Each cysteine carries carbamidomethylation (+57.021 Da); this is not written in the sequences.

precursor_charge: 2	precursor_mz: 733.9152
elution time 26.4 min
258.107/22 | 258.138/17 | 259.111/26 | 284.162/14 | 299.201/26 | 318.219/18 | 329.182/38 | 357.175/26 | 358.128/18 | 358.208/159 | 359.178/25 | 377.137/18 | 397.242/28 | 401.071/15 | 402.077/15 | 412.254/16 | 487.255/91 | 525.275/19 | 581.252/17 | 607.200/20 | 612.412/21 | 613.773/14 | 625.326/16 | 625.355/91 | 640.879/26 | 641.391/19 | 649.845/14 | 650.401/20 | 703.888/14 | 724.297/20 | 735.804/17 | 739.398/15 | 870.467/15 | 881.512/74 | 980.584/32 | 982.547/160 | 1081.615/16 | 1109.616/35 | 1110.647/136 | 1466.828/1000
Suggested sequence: GEAVKPSVLVEPGGK - very high
Modified residues: none
Error: +1.2 ppm
Measured neutral mass: 1465.816 Da
Residues whose order the peaks leave open: G1-E2, P6-L9, P12-K15
Labelled peaks: 258.107: b3; 329.182: a4; 357.175: b4; 358.208: y4; 397.242: internal PSVL; 412.254: internal VKPS; 487.255: y5; 625.355: internal PSVLVE; 640.879: y13^2+; 881.512: b9; 980.584: b10; 982.547: y10; 1081.615: a11; 1109.616: b11; 1110.647: y11

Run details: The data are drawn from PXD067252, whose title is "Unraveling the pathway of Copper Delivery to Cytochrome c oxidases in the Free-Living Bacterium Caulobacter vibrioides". Species of origin: Caulobacter vibrioides NA1000. The proteins underwent trypsin digestion. These spectra were measured on timsTOF Pro.